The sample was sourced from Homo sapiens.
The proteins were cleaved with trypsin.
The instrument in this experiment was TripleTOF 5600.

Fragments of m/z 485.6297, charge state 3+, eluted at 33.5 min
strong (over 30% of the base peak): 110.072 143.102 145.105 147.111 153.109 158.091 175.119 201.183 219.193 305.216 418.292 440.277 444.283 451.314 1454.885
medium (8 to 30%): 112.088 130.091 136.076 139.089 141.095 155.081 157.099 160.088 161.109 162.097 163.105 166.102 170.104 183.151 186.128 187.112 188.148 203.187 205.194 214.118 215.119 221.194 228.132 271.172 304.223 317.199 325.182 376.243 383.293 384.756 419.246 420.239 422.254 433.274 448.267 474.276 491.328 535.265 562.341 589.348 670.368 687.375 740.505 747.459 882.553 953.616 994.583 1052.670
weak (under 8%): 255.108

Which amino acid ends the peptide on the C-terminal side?
Arginine [R].

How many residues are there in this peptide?
Residues: 10.

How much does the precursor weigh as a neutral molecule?
1453.867 Da, found by subtracting 1.00728 from the m/z and multiplying the difference by 3.

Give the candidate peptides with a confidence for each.
[+304.2054]-RPPINVAIDR
How sure: 99%

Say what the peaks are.
112.088 is immonium R-NH3, 158.091 is y1-NH3, 175.119 is y1, 271.172 is b2-NH3++, 305.216 is tag ion, 376.243 is b4-NH3++, 384.756 is b4++, 433.274 is b5-NH3++, 474.276 is y4, 670.368 is y6-NH3, 687.375 is y6, 882.553 is b5, 994.583 is y9, 1052.670 is b7, 1454.885 is precursor

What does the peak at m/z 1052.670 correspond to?
That peak, m/z 1052.670, is b7: the first 7 residues (RPPINVA), charge 1+.

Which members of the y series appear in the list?
y1, y4, y6 and y9.

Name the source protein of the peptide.
Ribonuclease P protein subunit p30 (RPP30, P78346), residues 139 to 148.